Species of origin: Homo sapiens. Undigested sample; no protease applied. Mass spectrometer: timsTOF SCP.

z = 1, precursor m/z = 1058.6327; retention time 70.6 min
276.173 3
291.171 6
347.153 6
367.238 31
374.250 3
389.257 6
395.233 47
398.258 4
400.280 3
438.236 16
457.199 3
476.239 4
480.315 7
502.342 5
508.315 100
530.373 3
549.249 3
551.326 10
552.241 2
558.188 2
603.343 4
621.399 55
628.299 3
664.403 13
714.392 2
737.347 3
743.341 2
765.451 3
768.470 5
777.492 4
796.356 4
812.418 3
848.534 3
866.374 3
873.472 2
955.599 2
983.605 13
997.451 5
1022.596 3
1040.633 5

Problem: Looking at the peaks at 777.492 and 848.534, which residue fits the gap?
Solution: The residue mass of alanine (A) is 71.037, which matches the gap of 71.042.

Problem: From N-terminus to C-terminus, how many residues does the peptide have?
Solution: Residue count: 10.

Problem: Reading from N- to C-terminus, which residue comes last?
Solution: That is glycine (G).

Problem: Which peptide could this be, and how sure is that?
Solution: (pyro)-QVAILLFKSG 99%

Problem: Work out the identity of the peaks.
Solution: 276.173 [internal FK] | 291.171 [y(3)] | 367.238 [a(4)] | 374.250 [internal LLF] | 389.257 [internal LFK] | 395.233 [b(4)] | 438.236 [y(4)] | 480.315 [a(5)] | 502.342 [internal LLFK] | 508.315 [b(5)] | 551.326 [y(5)] | 621.399 [b(6)] | 664.403 [y(6)] | 768.470 [b(7)] | 777.492 [y(7)] | 848.534 [y(8)] | 955.599 [a(9)] | 983.605 [b(9)] | 1040.633 [precursor-H2O]

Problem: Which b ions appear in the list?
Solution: b4, b5, b6, b7 and b9.

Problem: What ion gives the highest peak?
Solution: Identity of m/z 508.315: b(5) - the first 5 residues (QVAIL), charge 1+.

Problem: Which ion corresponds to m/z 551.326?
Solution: The ion at m/z 551.326 is y(5), corresponding to the last 5 residues (LFKSG), charge 1+.